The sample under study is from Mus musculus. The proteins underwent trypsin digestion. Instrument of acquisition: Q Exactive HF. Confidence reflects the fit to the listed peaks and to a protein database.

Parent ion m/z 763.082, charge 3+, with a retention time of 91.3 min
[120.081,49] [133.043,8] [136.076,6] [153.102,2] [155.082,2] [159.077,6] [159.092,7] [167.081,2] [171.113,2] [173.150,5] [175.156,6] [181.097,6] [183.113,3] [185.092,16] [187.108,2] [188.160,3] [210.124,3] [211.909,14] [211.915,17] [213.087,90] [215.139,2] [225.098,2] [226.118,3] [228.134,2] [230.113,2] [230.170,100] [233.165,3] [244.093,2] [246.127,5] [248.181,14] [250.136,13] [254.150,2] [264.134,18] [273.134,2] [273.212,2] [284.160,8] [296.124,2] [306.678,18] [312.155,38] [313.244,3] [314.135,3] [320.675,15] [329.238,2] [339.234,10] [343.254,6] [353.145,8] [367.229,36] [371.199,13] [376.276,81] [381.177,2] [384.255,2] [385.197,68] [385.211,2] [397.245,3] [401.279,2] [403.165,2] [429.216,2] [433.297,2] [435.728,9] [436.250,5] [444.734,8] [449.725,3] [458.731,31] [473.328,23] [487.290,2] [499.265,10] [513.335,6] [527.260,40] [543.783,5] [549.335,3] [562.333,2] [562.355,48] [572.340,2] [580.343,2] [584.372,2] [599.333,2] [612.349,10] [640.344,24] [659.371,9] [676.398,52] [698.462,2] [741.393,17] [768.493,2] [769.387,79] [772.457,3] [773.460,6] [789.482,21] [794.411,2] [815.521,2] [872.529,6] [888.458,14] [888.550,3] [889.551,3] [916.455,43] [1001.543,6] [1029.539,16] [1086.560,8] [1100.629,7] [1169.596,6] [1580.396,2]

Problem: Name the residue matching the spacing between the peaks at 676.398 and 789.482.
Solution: The spacing comes out at 113.084. That corresponds to leucine or isoleucine (L/I), residue mass 113.084.

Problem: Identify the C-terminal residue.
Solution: Lysine (K)

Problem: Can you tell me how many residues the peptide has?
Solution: It contains 15 residues.

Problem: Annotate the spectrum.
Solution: 120.08 (imm F), 133.04 (imm C(cam)), 159.08 (GT internal), 159.09 (imm W), 171.11 (LG internal), 185.09 (PD-CO internal), 213.09 (PD internal), 228.13 (IN internal), 230.17 (cleaved tag), 264.13 (b2++), 296.12 (TPD-H2O internal), 312.16 (PDV internal), 314.14 (TPD internal), 320.68 (b3++), 339.23 (a1), 367.23 (b1), 376.28 (y1), 385.20 (b4++), 403.17 (C(+57.02)LE internal), 449.73 (b5-H2O++), 458.73 (b5++), 499.27 (a2), 527.26 (b2), 543.78 (b7++), 562.36 (y2), 612.35 (a3), 640.34 (b3), 659.37 (y3-NH3), 676.40 (y3), 741.39 (a4), 769.39 (b4), 772.46 (y4-NH3), 789.48 (y4), 888.46 (a5), 888.55 (y5), 889.55 (y5 isotope), 916.46 (b5), 1001.54 (a6), 1029.54 (b6), 1086.56 (b7), 1100.63 (y7), 1169.60 (b8-H2O)

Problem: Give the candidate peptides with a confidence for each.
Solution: (+229.16)-HC(+57.02)LEFLGTPDVINWK(+229.16)
P(correct): 99%
Other contenders: nothing close

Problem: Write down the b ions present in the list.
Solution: b1, b2, b3, b4, b5, b6 and b7.

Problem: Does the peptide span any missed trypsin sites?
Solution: The peptide contains none.

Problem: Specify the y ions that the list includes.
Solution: y1, y2, y3, y4, y5 and y7.

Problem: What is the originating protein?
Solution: Glycine N-acyltransferase-like protein (Gm4952, Q5FW57), residues 84 to 98.